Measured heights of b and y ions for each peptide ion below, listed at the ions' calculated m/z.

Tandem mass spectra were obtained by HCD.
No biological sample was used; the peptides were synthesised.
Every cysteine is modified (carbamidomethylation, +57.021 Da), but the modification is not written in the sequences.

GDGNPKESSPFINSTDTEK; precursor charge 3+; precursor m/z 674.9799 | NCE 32
147.113   4.0 = y1,
173.056   4.7 = b2,
230.077   2.0 = b3,
276.155   3.4 = y2,
344.120   7.6 = b4,
377.203   12.1 = y3,
436.691   3.0 = b9(2+),
441.173   3.2 = b5,
454.222   2.7 = y8(2+),
485.217   14.3 = b10(2+),
492.230   8.4 = y4,
558.751   6.7 = b11(2+),
569.268   0.8 = b6,
576.283   19.0 = y10(2+),
593.278   15.0 = y5,
615.293   1.1 = b12(2+),
672.315   0.7 = b13(2+),
680.310   39.4 = y6,
698.310   4.2 = b7,
785.342   4.5 = b8,
794.353   100.0 = y7,
840.410   6.3 = y15(2+),
872.374   44.0 = b9,
874.392   2.4 = b17(2+),
907.437   44.1 = y8,
925.942   0.8 = y17(2+),
1054.505   11.6 = y9,
1116.496   39.0 = b11,
1151.558   4.3 = y10,
1229.580   2.4 = b12

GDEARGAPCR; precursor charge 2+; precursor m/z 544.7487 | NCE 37
173.056   28.7 = b2,
175.119   62.6 = y1,
302.098   11.9 = b3,
394.203   54.9 = y7(2+),
432.202   26.8 = y3,
458.725   100.0 = y8(2+),
560.261   54.8 = y5,
657.295   27.1 = b7

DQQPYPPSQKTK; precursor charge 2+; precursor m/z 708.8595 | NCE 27
147.113   1.7 = y1,
244.093   39.1 = b2,
248.160   2.6 = y2,
372.151   35.3 = b3,
376.255   1.4 = y3,
393.229   4.4 = y7(2+),
469.204   4.0 = b4,
474.761   0.9 = y8(2+),
504.314   1.1 = y4,
523.287   8.4 = y9(2+),
587.317   5.3 = y10(2+),
591.346   1.6 = y5,
632.267   6.5 = b5,
651.346   9.1 = y11(2+),
688.399   4.8 = y6,
729.320   1.1 = b6,
785.452   63.7 = y7,
948.515   6.6 = y8,
1041.464   1.0 = b9,
1045.568   100.0 = y9,
1173.626   2.2 = y10,
1270.606   1.3 = b11

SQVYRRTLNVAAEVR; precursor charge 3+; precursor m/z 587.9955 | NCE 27
175.119   7.9 = y1,
216.098   4.7 = b2,
274.187   57.1 = y2,
315.166   1.3 = b3,
395.720   1.5 = b6(2+),
446.243   1.3 = b7(2+),
474.267   2.5 = y4,
545.304   6.8 = y5,
559.807   1.6 = b9(2+),
564.828   1.6 = y10(2+),
609.341   1.4 = b10(2+),
644.373   2.0 = y6,
644.860   1.5 = b11(2+),
680.378   5.5 = b12(2+),
744.900   100.0 = b13(2+),
758.416   2.6 = y7,
794.434   9.5 = b14(2+),
871.500   1.1 = y8

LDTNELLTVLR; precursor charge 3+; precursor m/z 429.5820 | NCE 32
175.119   82.9 = y1,
229.118   96.9 = b2,
288.203   100.0 = y2,
330.166   9.5 = b3,
387.271   41.9 = y3,
444.209   10.6 = b4,
488.319   84.7 = y4,
573.251   53.0 = b5,
601.403   71.5 = y5,
686.336   7.0 = b6,
714.487   17.2 = y6,
843.530   10.4 = y7

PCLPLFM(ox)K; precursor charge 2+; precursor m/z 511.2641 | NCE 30
147.113   9.4 = y1,
258.091   100.0 = b2,
294.148   18.1 = y2,
371.175   39.1 = b3,
441.217   17.0 = y3,
462.738   0.7 = y7(2+),
468.228   3.5 = b4,
554.301   4.8 = y4,
581.312   12.5 = b5,
651.353   89.6 = y5,
728.380   15.0 = b6,
764.438   41.0 = y6,
875.415   2.4 = b7,
924.468   34.9 = y7

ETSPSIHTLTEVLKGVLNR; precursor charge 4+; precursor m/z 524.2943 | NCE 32
175.119   4.4 = y1,
231.098   4.1 = b2,
343.719   4.4 = y6(2+),
400.261   3.3 = y7(2+),
402.246   5.1 = y3,
449.795   5.6 = y8(2+),
493.960   14.4 = y13(3+),
501.314   3.6 = y4,
531.654   6.4 = y14(3+),
558.336   27.9 = y5,
560.665   30.0 = y15(3+),
564.840   20.0 = y10(2+),
593.016   100.0 = y16(3+),
622.027   54.5 = y17(3+),
655.709   4.1 = y18(3+),
671.906   21.6 = y12(2+),
686.431   8.6 = y6,
740.436   20.4 = y13(2+),
799.515   4.1 = y7,
840.494   2.7 = y15(2+),
889.020   2.5 = y16(2+)

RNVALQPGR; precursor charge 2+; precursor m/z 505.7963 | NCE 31
175.119   42.2 = y1,
232.140   2.4 = y2,
271.151   5.2 = b2,
329.193   22.9 = y3,
370.220   5.0 = b3,
441.257   11.4 = b4,
457.252   4.6 = y4,
554.341   25.6 = b5,
570.336   7.6 = y5,
641.373   24.4 = y6,
682.399   100.0 = b6,
740.441   19.1 = y7,
836.474   29.2 = b8,
854.484   69.9 = y8

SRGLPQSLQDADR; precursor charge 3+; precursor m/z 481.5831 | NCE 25
175.119   12.1 = y1,
244.140   0.7 = b2,
256.153   15.9 = b5(2+),
290.146   3.4 = y2,
302.638   7.3 = y5(2+),
320.182   15.6 = b6(2+),
359.180   8.6 = y6(2+),
361.183   14.8 = y3,
363.698   24.8 = b7(2+),
402.696   1.2 = y7(2+),
414.246   41.9 = b4,
420.240   9.0 = b8(2+),
476.210   55.8 = y4,
484.270   3.1 = b9(2+),
511.299   1.6 = b5,
515.252   9.4 = y9(2+),
577.302   2.2 = b11(2+),
600.304   1.3 = y11(2+),
604.269   100.0 = y5,
639.357   18.4 = b6,
678.355   1.0 = y12(2+),
717.353   17.1 = y6,
726.389   33.0 = b7,
804.385   32.6 = y7,
839.473   9.7 = b8,
932.443   1.4 = y8

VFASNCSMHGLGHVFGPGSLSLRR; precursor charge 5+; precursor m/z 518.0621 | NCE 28
175.119   2.8 = y1,
247.144   21.4 = b2,
318.181   2.9 = b3,
442.586   4.5 = y12(3+),
443.267   6.3 = y8(2+),
471.778   10.5 = y9(2+),
518.295   100.0 = y15(3+),
545.312   33.3 = y10(2+),
563.981   6.3 = y16(3+),
594.846   12.9 = y11(2+),
607.662   7.3 = y17(3+),
636.672   14.0 = y18(3+),
690.016   17.7 = y19(3+),
691.886   5.2 = y13(2+),
728.030   12.8 = y20(3+),
757.041   23.0 = y21(3+),
776.939   5.0 = y15(2+),
780.720   5.0 = y22(3+)

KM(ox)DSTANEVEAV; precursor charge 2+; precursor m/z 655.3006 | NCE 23
118.086   11.9 = y1,
189.123   42.9 = y2,
276.138   0.9 = b2,
318.166   18.9 = y3,
382.666   1.2 = b7(2+),
391.165   1.8 = b3,
417.234   5.2 = y4,
447.187   30.6 = b8(2+),
478.197   3.0 = b4,
496.721   41.9 = b9(2+),
546.277   1.8 = y5,
561.243   100.0 = b10(2+),
579.244   10.8 = b5,
596.761   58.4 = b11(2+),
650.281   10.3 = b6,
660.320   2.0 = y6,
731.357   1.2 = y7,
764.324   9.6 = b7,
832.405   1.2 = y8,
893.367   47.7 = b8,
992.435   55.3 = b9,
1121.478   56.8 = b10,
1192.515   11.9 = b11

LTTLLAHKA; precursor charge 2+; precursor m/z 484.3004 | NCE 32
215.139   78.9 = b2,
218.150   49.8 = y2,
270.169   3.4 = y5(2+),
316.187   12.7 = b3,
326.711   7.9 = y6(2+),
355.209   91.5 = y3,
377.235   20.6 = y7(2+),
426.246   64.1 = y4,
427.758   17.4 = y8(2+),
429.271   8.0 = b4,
439.777   0.5 = b8(2+),
539.330   92.6 = y5,
542.355   0.5 = b5,
652.414   50.8 = y6,
753.462   100.0 = y7,
854.509   43.7 = y8

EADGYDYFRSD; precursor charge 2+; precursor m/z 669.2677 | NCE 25
134.045   3.3 = y1,
201.087   14.1 = b2,
221.077   12.4 = y2,
316.114   3.6 = b3,
373.135   4.6 = b4,
377.178   29.8 = y3,
483.204   5.3 = y7(2+),
511.714   1.5 = y8(2+),
524.246   45.9 = y4,
536.199   4.6 = b5,
569.228   12.7 = y9(2+),
604.746   6.1 = y10(2+),
651.226   6.2 = b6,
687.310   50.6 = y5,
802.337   100.0 = y6,
814.289   2.1 = b7,
961.357   1.6 = b8,
965.400   22.9 = y7,
1022.421   22.3 = y8,
1117.458   2.0 = b9,
1137.448   34.7 = y9,
1208.485   1.2 = y10

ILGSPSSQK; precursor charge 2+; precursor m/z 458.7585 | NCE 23
147.113   1.1 = y1,
227.175   27.4 = b2,
273.648   0.6 = y5(2+),
275.171   0.3 = y2,
284.197   2.4 = b3,
317.164   0.4 = y6(2+),
362.203   0.5 = y3,
371.229   2.7 = b4,
402.217   4.0 = y8(2+),
546.288   13.1 = y5,
633.320   3.8 = y6,
690.342   100.0 = y7,
803.426   20.7 = y8